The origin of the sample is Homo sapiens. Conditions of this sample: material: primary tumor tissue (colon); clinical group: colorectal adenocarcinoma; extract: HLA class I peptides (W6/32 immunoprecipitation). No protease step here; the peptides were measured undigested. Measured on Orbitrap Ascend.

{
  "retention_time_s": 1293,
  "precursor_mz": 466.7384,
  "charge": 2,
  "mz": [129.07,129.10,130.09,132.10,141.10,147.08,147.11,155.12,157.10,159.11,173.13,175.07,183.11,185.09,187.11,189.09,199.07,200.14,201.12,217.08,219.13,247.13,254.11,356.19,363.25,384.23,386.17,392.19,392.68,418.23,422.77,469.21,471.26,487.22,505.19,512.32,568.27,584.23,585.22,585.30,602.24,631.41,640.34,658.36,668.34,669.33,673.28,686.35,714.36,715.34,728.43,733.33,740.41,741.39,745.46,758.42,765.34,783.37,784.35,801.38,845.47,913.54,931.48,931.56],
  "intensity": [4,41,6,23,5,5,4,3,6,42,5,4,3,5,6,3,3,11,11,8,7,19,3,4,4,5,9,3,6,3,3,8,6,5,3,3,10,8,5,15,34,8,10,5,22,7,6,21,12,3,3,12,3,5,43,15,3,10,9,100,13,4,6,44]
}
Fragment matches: 132.10 (y1); 247.13 (y2); 733.33 (y7); 200.14 (b2); 384.23 (b4); 471.26 (b5); 585.30 (b6); 686.35 (b7); 801.38 (b8); 183.11 (b2-17); 568.27 (b6-17); 668.34 (b7-18); 669.33 (b7-17); 783.37 (b8-18); 784.35 (b8-17); 392.19 (b8-18^2); 392.68 (b8-17^2); 658.36 (a7); 386.17 (internal-PSSN); 487.22 (internal-PSSNT); 602.24 (internal-PSSNTD)
Putative peptide: KAPSSNTDL
Conf.: 0.99
Not ruled out: n/a
Mods: none
Formula: C38H65N11O16
Monoisotopic mass: 931.4611 Da
Precursor mass error: +1.3 ppm
Backbone bonds with an ion: 6 of 8
Protein match: Cyclin-G-associated kinase (GAK, O14976)
Protein positions: 902-910
Measured neutral mass: 931.462 Da